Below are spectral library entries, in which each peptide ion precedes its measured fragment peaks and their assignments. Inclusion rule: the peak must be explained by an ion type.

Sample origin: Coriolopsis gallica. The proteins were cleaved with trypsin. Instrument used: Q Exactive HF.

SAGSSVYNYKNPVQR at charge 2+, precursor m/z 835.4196
1181.606 ... 100 y9
499.297 ... 74 y4
613.345 ... 59 y5
1018.548 ... 55 y8
741.437 ... 42 y6
904.504 ... 35 y7
1280.672 ... 25 y10
1164.580 ... 20 y9-NH3
175.119 ... 19 y1
1001.515 ... 19 y8-NH3
1367.686 ... 17 b13
1368.672 ... 16 b13 13C
756.383 ... 15 y13^2
372.152 ... 15 b5-H2O
1171.532 ... 14 b11
471.219 ... 13 b6-H2O
159.077 ... 13 b2
377.181 ... 11 internal VYN
742.450 ... 11 y6 13C
503.266 ... 9 internal YKNP
136.076 ... 9 Imm-Y
ID confidence: 0.99